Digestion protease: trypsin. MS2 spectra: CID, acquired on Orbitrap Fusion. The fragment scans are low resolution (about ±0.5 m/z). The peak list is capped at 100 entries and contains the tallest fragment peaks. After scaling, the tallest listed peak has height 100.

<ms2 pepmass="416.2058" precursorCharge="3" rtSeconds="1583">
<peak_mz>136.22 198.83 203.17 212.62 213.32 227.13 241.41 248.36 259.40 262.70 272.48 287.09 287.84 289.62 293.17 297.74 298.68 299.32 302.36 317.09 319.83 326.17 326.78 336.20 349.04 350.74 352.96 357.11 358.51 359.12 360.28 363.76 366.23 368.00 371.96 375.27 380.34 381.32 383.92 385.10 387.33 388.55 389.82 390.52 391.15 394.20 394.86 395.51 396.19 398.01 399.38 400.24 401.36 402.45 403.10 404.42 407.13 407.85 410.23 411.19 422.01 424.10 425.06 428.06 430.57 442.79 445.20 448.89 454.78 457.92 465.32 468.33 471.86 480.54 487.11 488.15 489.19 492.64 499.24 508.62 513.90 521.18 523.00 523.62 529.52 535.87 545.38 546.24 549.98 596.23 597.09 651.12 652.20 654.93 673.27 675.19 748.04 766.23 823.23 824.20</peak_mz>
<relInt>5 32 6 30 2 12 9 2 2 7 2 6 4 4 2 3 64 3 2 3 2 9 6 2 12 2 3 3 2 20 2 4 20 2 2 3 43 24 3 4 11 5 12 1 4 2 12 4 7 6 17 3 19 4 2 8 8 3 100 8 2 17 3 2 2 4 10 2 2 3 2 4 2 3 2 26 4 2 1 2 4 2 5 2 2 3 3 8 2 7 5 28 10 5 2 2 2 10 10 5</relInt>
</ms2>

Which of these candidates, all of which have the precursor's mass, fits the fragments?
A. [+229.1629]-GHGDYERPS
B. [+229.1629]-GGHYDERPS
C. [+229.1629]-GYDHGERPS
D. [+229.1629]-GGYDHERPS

A, i.e. [+229.1629]-GHGDYERPS.

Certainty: near certain
Explained peaks:
ion	m/z
prec-H2O+++	410.23
b4++	298.68
b5++	380.34
b2++	212.62
y5	651.12
y4	488.15
y3	359.12
b2	424.10
b7+++	349.04
b6++	445.20
y6	766.23
y7	823.23
y5 13C	652.20
y5++	326.17
a2	396.19
b4	596.23
b1	287.09
y7 13C	824.20
y4 13C	489.19
b2 13C	425.06
y3 13C	360.28